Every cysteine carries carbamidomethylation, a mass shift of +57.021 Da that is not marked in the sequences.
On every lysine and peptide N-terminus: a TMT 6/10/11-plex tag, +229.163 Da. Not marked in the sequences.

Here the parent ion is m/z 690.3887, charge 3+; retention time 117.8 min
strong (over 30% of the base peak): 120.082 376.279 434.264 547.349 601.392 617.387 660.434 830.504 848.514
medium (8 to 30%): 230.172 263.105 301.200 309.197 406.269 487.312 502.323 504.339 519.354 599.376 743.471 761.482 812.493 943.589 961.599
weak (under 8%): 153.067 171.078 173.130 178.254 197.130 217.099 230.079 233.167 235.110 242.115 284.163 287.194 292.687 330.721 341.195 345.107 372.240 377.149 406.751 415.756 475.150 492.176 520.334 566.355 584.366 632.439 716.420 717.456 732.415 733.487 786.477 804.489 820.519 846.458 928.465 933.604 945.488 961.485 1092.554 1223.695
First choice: GFIITSIFDNDP(+15.99)QK (70%)
Measured neutral mass: 2068.144 Da
Fragment matches:
376.279  y1
504.339  y2
617.387  y3
309.197  y3++
732.415  y4
846.458  y5
961.485  y6
287.194  b1
434.264  b2
547.349  b3
660.434  b4
761.482  b5
848.514  b6
961.599  b7
1223.695  b9
487.312  y2-NH3
599.376  y3-H2O
743.471  b5-H2O
830.504  b6-H2O
943.589  b7-H2O
406.269  a2
519.354  a3
632.439  a4
733.487  a5
820.519  a6
933.604  a7
230.079  int DN
235.110  int FD-CO
242.115  int P(+15.99)Q
263.105  int FD
345.107  int DND
377.149  int FDN
492.176  int FDND
120.082  F immonium
230.172  cleaved tag

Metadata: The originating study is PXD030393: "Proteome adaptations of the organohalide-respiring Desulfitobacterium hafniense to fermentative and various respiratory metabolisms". The sample comes from Desulfitobacterium hafniense DCB-2. Conditions of this sample: strain: DCB-2; material: cells; extract: OFF-Gel peptide fraction; fraction: 01. Proteolysis was carried out with trypsin. Instrument: Orbitrap Fusion Lumos; fragmentation: HCD.